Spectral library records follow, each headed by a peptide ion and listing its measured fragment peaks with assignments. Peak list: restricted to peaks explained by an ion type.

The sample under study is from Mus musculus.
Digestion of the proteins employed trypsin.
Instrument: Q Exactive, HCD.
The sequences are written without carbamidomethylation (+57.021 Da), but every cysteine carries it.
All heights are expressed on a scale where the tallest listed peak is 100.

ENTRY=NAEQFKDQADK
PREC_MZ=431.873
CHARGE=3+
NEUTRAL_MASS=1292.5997
[101.071,14%] Imm-Q
[102.055,22%] Imm-E
[120.081,25%] Imm-F
[129.102,100%] y1-H2O
[130.086,37%] y1-NH3
[147.112,51%] y1
[158.092,42%] a2
[169.060,15%] b2-NH3
[173.092,14%] int AE-CO
[183.076,8%] int AE-H2O
[186.087,12%] b2
[201.087,7%] int AE
[240.097,16%] int EQ-H2O
[244.092,8%] int DQ
[244.129,8%] y2-H2O
[258.108,6%] int EQ
[262.139,30%] y2
[276.169,8%] int FK
[298.103,6%] b3-NH3
[315.129,10%] b3
[333.176,19%] y3
[352.681,8%] y6++
[426.217,12%] y7++
[443.223,8%] y4-H2O
[444.207,16%] y4-NH3
[461.235,18%] y4
[481.240,21%] y8-H2O++
[481.732,50%] y8-NH3++
[545.762,14%] y9-H2O++
[558.250,9%] y5-H2O
[576.262,41%] y5
[590.284,6%] y10++
[704.355,22%] y6
[816.349,8%] b7-NH3
[851.425,18%] y7
Probability correct: 99%